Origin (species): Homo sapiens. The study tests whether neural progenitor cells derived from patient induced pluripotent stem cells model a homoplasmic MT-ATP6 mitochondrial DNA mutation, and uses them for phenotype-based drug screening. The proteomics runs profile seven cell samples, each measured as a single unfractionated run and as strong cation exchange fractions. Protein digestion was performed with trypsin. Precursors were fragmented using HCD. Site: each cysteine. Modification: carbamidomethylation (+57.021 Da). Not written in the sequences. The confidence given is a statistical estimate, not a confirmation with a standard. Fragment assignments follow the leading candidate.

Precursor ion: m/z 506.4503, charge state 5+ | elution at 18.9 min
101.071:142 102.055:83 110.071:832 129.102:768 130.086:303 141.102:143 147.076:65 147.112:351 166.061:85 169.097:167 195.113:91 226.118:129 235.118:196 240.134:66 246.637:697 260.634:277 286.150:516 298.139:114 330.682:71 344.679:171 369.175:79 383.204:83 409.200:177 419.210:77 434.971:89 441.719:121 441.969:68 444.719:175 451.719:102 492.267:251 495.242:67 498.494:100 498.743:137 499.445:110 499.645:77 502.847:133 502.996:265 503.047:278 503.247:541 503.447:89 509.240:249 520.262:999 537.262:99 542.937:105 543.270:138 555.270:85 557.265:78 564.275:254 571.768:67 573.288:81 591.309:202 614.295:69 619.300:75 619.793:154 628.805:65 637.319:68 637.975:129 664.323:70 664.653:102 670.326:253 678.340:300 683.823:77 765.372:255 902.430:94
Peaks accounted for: 147.112 (y1) | 591.309 (y6) | 678.340 (y7) | 765.372 (y8) | 902.430 (y9) | 451.719 (y9 2+) | 564.275 (y11 2+) | 614.295 (y17 3+) | 637.975 (y18 3+) | 670.326 (y19 3+) | 286.150 (b2) | 383.204 (b3) | 520.262 (b4) | 260.634 (b4 2+) | 344.679 (b6 2+) | 409.200 (b7 2+) | 444.719 (b8 2+) | 509.240 (b9 2+) | 573.288 (b10 2+) | 637.319 (b11 2+) | 542.937 (b14 3+) | 129.102 (y1-H2O) | 130.086 (y1-NH3) | 555.270 (y11-H2O 2+) | 619.300 (y12-H2O 2+) | 619.793 (y12-NH3 2+) | 683.823 (y13-NH3 2+) | 628.805 (b11-NH3 2+) | 492.267 (a4) | 502.847 (prec-H2O 5+) | 503.047 (prec-NH3 5+) | 141.102 (internal-PA-CO) | 169.097 (internal-PA) | 226.118 (internal-QP) | 235.118 (internal-PH) | 298.139 (internal-PAE) | 369.175 (internal-PAEA) | 101.071 (imm Q) | 102.055 (imm E) | 110.071 (imm H) | 503.247 (prec-NH3 5+ iso1) | 503.447 (prec-NH3 5+ iso2) | 543.270 (b14 3+ iso1)
Putative peptide: REPHPAEAEKQQPQHSSSSNGVK
Probability: 99%
Not ruled out: nothing close
Modified residues: none; Molecular formula: C104H166N36O38; Monoisotopic mass: 2527.2164 Da; Explained intensity: 79%; Bonds covered: 16 of 22; Source protein: Myelin expression factor 2 (MYEF2, Q9P2K5); Taxon: Homo sapiens; Measured neutral mass: 2527.215 Da